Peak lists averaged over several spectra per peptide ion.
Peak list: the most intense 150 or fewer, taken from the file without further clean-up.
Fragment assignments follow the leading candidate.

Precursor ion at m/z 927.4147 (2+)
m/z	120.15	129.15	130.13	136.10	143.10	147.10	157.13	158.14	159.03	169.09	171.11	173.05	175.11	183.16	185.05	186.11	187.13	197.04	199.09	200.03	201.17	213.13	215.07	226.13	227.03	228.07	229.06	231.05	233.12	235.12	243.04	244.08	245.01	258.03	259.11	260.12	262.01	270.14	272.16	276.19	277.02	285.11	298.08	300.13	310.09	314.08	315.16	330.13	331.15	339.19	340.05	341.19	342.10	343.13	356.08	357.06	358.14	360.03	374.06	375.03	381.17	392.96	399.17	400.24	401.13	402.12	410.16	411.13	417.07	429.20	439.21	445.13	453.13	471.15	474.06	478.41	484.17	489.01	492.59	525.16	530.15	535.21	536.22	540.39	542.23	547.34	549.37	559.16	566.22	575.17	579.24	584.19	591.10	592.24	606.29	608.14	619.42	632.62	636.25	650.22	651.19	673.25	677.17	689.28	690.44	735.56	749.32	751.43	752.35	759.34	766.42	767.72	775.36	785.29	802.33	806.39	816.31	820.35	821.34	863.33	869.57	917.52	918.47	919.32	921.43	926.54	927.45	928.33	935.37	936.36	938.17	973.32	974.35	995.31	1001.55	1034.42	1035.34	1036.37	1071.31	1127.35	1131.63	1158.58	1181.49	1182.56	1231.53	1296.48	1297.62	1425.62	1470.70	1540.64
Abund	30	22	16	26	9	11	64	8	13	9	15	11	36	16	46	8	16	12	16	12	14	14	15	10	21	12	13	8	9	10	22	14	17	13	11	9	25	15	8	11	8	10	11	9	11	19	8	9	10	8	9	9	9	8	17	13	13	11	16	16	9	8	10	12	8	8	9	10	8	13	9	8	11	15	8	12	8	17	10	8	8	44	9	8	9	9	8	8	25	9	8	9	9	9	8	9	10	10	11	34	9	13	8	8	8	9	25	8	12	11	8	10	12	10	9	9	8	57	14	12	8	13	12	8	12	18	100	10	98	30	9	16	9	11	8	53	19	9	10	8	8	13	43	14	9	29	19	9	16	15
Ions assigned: [(175.11, "y1"), (262.01, "y2"), (535.21, "y4"), (650.22, "y5"), (749.32, "y6"), (820.35, "y7"), (935.37, "y8"), (1034.42, "y9"), (1181.49, "y10"), (1296.48, "y11"), (1425.62, "y12"), (1540.64, "y13"), (185.05, "b2"), (314.08, "b3"), (429.20, "b4"), (673.25, "b6"), (411.13, "b4-H2O"), (157.13, "a2"), (530.15, "a5"), (802.33, "y7-H2O or b7-H2O"), (120.15, "immonium F"), (536.22, "y4 isotope"), (651.19, "y5 isotope"), (821.34, "y7 isotope"), (936.36, "y8 isotope"), (1035.34, "y9 isotope"), (1182.56, "y10 isotope"), (1297.62, "y11 isotope")]
Interpretation: AIEDEDFVDAVDC(+57.02)LSR
Confidence: secure
Elemental formula: C77H120N20O31S
Calculated monoisotopic mass: 1852.8149 Da
Matched intensity: 36%
Bond coverage: 13 of 15

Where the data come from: The sample originates from Zea mays. Fragmentation = HCD. Fragments were measured at unit resolution, so match them within 0.5 m/z.